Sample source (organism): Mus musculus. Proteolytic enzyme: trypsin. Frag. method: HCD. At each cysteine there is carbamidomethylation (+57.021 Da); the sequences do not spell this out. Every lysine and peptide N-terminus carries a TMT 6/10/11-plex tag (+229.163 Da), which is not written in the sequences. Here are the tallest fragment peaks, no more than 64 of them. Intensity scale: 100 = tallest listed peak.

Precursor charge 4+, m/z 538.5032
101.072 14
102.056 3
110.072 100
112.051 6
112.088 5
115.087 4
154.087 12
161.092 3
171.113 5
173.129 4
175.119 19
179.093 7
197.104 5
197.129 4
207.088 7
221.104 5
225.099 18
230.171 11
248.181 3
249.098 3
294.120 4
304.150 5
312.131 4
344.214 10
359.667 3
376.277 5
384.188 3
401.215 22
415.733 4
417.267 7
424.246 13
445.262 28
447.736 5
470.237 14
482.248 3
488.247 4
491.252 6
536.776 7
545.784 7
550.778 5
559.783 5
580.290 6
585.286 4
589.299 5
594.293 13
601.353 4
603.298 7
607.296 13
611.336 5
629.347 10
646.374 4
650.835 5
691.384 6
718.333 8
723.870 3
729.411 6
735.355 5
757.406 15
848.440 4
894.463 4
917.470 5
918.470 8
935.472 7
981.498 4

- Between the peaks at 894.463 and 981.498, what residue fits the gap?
  The separation is 87.035, consistent with serine (S) at residue mass 87.032.

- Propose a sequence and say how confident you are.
  - NTPSQHSHSIQHS[+79.9663]PER (very high)

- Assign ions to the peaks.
  H immonium = 110.07, b2 = 445.26, y3 = 401.22, y1 = 175.12, int(HS) = 225.10, b5 = 757.41, y4-H3PO4 = 470.24, Q immonium = 101.07, y5-H3PO4 = 607.30, b9-H2O^2+ = 594.29, tag ion = 230.17, b1 = 344.21, b4 = 629.35, b9^2+ = 603.30, y8-H3PO4 = 935.47, int(HS-H2O) = 207.09, a2 = 417.27, b7^2+ = 491.25, y10-H3PO4^2+ = 580.29, a5 = 729.41, b8-H2O^2+ = 550.78, b8^2+ = 559.78, R-NH3 immonium = 112.09, b10-H2O^2+ = 650.84, int(HS-CO) = 197.10, b6^2+ = 447.74, y6-H3PO4 = 735.36, y5-H3PO4^2+ = 304.15, b4-H2O = 611.34, int(SHS) = 312.13, b7 = 981.50, b6 = 894.46, a4 = 601.35, int(SHS-H2O) = 294.12, y7-H3PO4 = 848.44, b11^2+ = 723.87, y3-NH3 = 384.19, E immonium = 102.06, b7-H2O^2+ = 482.25

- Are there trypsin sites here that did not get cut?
  None present.

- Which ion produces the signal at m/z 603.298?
  Ion b9^2+ is the peak at m/z 603.298: the first 9 residues (NTPSQHSHS), charge 2+.